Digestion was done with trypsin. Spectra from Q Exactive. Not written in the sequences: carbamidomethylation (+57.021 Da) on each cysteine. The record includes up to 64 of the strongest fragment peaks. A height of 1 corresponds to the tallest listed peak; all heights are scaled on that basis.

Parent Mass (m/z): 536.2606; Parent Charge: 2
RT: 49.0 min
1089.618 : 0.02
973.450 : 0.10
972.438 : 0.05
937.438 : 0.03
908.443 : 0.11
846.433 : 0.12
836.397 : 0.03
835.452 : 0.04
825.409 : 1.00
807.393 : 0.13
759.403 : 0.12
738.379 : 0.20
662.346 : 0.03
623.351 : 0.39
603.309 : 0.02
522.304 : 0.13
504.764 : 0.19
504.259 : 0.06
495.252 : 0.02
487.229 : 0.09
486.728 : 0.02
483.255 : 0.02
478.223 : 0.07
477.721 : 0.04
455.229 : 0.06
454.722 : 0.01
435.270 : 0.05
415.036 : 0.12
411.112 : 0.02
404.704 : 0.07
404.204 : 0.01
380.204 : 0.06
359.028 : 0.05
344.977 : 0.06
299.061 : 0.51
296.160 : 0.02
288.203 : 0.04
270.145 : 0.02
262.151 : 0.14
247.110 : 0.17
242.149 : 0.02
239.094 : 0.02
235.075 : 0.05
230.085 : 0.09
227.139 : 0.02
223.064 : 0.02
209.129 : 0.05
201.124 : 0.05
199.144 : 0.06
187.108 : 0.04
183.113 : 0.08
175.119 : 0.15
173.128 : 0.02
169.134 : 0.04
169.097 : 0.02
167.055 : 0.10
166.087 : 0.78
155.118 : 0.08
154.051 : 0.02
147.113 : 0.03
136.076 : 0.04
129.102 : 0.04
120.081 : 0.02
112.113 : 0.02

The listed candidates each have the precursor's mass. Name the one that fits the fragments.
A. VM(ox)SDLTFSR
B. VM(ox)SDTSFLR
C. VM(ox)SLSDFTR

(B)
Matched b and y fragment ions: 8 for A, 10 for B and 6 for C.

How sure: very high
Matched peaks: immonium F at 120.081 | y(1)+ at 175.119 | b(2)-CH4SO+ at 183.113 | b(2)+ at 247.110 | b(3)-CH4SO+ at 270.145 | y(2)+ at 288.203 | y(7)-H2O++ at 404.204 | y(3)+ at 435.270 | y(8)-H2O++ at 477.721 | y(8)++ at 486.728 | prec-CH4SO++ at 504.259 | y(4)+ at 522.304 | y(5)+ at 623.351 | y(6)+ at 738.379 | y(7)-H2O+ at 807.393 | y(7)+ at 825.409 | y(8)-CH4SO+ at 908.443 | y(8)+ at 972.438